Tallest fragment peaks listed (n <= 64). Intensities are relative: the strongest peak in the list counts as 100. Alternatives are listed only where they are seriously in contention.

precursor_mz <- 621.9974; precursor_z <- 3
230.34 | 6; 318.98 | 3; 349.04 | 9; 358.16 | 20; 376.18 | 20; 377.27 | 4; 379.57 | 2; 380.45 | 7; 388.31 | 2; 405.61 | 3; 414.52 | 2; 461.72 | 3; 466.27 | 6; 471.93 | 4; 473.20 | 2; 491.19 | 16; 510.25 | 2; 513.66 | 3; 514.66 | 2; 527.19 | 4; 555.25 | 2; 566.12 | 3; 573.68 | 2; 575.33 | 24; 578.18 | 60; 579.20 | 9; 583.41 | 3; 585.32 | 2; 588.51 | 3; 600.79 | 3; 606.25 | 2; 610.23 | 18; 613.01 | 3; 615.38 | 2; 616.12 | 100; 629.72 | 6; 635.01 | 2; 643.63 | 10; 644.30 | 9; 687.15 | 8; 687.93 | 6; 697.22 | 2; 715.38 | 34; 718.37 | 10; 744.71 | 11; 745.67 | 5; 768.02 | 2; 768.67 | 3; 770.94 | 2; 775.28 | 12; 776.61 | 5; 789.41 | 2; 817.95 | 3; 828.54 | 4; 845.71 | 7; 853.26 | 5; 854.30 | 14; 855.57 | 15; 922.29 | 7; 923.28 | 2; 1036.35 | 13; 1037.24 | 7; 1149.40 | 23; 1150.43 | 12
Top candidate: [TMT6plex]-GPNGYGFNLHSDK[TMT6plex]
Match probability: 99%
Close rivals: none close
Mods: a TMT 6/10/11-plex tag on the N-terminus and a TMT 6/10/11-plex tag on K13
Chemical formula: C78[13C]8H128N20[15N]2O24
Error: +1.2 ppm
Organism: Mus musculus
Peak assignments: 376.18 y1, 491.19 y2, 578.18 y3, 715.38 y4, 573.68 y8 2+, 789.41 y12 2+, 555.25 b4, 718.37 b5, 775.28 b6, 922.29 b7, 461.72 b7 2+, 1036.35 b8, 1149.40 b9, 575.33 b9 2+, 643.63 b10 2+, 687.15 b11 2+, 744.71 b12 2+, 473.20 y2-H2O, 358.16 y1-H2O or y4 2+, 616.12 prec-H2O 3+, 377.27 y1 isotope, 579.20 y3 isotope, 923.28 b7 isotope, 1037.24 b8 isotope, 1150.43 b9 isotope

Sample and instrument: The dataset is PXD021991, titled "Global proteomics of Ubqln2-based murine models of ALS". Organisms in this study: Homo sapiens and Mus musculus. The sample: material: hippocampus; tmt channels: Ubqln2 knockout and wild type littermates mixed; method: TMT10-plex SPS-MS3, Orbitrap Fusion; fraction: 10. The proteins had been digested by trypsin. Spectra were acquired by CID fragmentation. The fragment scans are low resolution (about ±0.5 m/z).